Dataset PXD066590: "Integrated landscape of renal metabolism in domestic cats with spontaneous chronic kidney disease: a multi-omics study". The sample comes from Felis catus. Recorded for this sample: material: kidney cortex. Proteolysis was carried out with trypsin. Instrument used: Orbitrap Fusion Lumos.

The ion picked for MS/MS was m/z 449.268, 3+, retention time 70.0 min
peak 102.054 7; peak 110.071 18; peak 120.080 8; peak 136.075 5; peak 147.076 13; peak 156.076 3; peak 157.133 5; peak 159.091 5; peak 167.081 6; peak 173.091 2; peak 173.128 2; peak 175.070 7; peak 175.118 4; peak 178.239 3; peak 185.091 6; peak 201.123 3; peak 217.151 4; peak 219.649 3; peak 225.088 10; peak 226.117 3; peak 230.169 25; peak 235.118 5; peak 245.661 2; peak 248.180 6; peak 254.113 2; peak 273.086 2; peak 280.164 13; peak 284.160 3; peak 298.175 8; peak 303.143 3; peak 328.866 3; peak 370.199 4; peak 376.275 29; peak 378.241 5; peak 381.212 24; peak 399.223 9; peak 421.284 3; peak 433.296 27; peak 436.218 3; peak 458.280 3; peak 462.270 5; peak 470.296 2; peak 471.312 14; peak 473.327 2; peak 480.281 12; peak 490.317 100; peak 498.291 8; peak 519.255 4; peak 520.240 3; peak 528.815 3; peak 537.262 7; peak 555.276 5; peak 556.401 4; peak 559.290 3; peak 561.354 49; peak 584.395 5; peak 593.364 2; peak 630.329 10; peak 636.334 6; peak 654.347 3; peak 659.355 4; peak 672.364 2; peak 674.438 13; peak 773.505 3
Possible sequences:
- SSPSLTVLAGGK[TMT6plex] | confident, 99%
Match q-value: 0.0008
Organism: Felis catus
Assignments: 490.317 is y3; 561.354 is y4; 376.275 is y1; 433.296 is y2; 230.169 is tag ion; 147.076 is a2; 674.438 is y5; 280.164 is int(PSL-H2O); 399.223 is int(PSLT); 498.291 is int(PSLTV); 298.175 is int(PSL); 175.070 is b2; 167.081 is int(SP-H2O); 185.091 is int(SP); 555.276 is b6-H2O; 217.151 is y2 2+; 201.123 is int(SL); 773.505 is y6; 654.347 is b7-H2O; 173.128 is int(SL-CO); 254.113 is b3-H2O; 245.661 is y3 2+